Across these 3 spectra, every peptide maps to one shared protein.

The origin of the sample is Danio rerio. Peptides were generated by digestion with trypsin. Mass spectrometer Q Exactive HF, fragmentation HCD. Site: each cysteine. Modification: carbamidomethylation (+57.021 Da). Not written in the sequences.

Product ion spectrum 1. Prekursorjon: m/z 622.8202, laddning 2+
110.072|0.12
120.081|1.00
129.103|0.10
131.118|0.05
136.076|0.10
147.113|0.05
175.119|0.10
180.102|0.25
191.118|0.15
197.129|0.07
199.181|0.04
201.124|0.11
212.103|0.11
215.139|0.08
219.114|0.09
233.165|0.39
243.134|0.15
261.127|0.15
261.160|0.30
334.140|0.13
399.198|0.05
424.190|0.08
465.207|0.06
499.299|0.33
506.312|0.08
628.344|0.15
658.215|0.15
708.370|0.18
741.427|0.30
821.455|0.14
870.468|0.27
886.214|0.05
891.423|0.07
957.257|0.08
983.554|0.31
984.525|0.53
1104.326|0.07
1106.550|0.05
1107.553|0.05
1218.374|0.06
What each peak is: 120.08 immonium F, 136.08 immonium Y, 175.12 y1, 197.13 b2-CH4SO, 261.13 b2, 334.14 int DAF, 424.19 b3, 506.31 y4, 708.37 y6, 821.46 y7, 984.53 y8
Sequences that fit:
1) IM[Oxidation]YLSDAFLR 99%

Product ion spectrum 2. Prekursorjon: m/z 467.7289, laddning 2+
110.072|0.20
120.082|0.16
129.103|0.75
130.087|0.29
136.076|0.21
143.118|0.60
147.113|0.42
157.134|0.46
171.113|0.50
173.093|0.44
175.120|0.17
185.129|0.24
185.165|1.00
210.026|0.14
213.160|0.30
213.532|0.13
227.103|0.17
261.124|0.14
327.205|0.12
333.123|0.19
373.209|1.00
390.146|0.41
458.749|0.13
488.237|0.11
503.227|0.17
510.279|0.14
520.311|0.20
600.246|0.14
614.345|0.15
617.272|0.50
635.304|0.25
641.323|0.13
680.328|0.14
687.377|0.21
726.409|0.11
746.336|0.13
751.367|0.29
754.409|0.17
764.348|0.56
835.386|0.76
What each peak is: 120.08 immonium F, 129.10 y1-H2O, 130.09 y1-NH3, 143.12 a2, 147.11 y1, 171.11 b2, 373.21 y3, 488.24 y4, 635.30 y5, 746.34 y6-H2O, 764.35 y6, 835.39 y7
Sequences that fit:
1) VAEFDPEK 99%
Likely interfering peptide: RPQQMIKPYLK, charge 3, m/z 467.94; its peaks: 510.28 b4, 520.31 y4, 641.32 b5, 754.41 b6

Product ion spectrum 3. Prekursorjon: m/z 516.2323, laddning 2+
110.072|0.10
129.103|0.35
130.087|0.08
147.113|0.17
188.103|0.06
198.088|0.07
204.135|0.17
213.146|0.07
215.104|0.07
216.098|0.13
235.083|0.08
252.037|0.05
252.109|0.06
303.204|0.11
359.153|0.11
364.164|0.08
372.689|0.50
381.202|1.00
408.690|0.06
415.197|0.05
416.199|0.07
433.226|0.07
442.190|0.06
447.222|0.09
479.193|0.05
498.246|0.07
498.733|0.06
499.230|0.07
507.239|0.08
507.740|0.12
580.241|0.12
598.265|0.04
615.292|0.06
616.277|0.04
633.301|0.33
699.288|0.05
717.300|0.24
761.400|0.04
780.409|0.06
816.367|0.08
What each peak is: 110.07 immonium H, 129.10 y1-H2O, 130.09 y1-NH3, 147.11 y1, 188.10 a2, 198.09 b2-H2O, 204.14 y2, 216.10 b2, 359.15 y6 2+, 364.16 y3, 408.69 y7 2+, 479.19 y4, 580.24 y5, 699.29 y6-H2O, 717.30 y6, 816.37 y7
Sequences that fit:
1) NTVHTDCGK 99%

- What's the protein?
  Sulfide:quinone oxidoreductase, mitochondrial (sqor, F1QYT2).

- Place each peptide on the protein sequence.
  VAEFDPEK (150-157), NTVHTDCGK (158-166), IMYLSDAFLR (240-249).

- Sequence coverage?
  27 of 483 residues; coverage 6%.